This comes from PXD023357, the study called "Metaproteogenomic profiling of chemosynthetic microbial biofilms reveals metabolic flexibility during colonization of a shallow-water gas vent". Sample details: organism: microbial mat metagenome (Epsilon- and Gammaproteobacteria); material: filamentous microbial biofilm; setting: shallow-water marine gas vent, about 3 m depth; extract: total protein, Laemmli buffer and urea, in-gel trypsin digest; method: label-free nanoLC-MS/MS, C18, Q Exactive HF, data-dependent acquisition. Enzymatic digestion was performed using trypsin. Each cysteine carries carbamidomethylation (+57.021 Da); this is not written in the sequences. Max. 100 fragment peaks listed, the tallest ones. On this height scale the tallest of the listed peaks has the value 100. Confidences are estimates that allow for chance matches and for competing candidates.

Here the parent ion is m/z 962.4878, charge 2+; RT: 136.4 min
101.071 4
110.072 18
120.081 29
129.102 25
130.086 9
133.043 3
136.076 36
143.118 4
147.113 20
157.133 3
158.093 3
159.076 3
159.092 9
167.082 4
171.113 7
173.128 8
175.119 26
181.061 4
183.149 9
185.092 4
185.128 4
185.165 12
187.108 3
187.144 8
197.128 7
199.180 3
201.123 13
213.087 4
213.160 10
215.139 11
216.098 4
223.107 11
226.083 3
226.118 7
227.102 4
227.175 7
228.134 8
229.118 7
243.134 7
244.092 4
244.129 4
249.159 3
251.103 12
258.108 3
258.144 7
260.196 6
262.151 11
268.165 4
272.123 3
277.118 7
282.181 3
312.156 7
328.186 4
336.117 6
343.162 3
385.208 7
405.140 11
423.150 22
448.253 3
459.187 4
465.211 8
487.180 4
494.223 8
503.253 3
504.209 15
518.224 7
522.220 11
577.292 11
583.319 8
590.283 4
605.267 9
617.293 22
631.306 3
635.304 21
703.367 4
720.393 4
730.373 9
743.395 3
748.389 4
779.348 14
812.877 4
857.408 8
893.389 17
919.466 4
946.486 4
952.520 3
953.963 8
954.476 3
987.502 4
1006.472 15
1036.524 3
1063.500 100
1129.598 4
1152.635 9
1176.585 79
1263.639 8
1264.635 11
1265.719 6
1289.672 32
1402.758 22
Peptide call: SYGDVLILGLNSDESVSR - secure
Mods: none
Mass error: +1.3 ppm
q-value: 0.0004
Neutral mass: 1922.961 Da
Fragment ions:
| m/z | ion |
|---|---|
| 175.12 | y1 |
| 262.15 | y2 |
| 448.25 | y4 |
| 577.29 | y5 |
| 779.35 | y7 |
| 893.39 | y8 |
| 1006.47 | y9 |
| 1063.50 | y10 |
| 1176.59 | y11 |
| 1289.67 | y12 |
| 1402.76 | y13 |
| 251.10 | b2 |
| 423.15 | b4 |
| 522.22 | b5 |
| 635.30 | b6 |
| 748.39 | b7 |
| 158.09 | y1-NH3 |
| 405.14 | b4-H2O |
| 504.21 | b5-H2O |
| 617.29 | b6-H2O |
| 730.37 | b7-H2O |
| 223.11 | a2 |
| 494.22 | a5 |
| 720.39 | a7 |
| 953.96 | p-NH3^2 |
| 143.12 | internal LG-CO |
| 171.11 | internal LG |
| 185.17 | internal VL-CO |
| 187.11 | internal SV |
| 199.18 | internal LI-CO |
| 213.16 | internal VL |
| 227.18 | internal LI |
| 228.13 | internal LN |
| 272.12 | internal GDV |
| 328.19 | internal DVL |
| 336.12 | internal YGD |
| 385.21 | internal GDVL |
| 136.08 | immonium Y |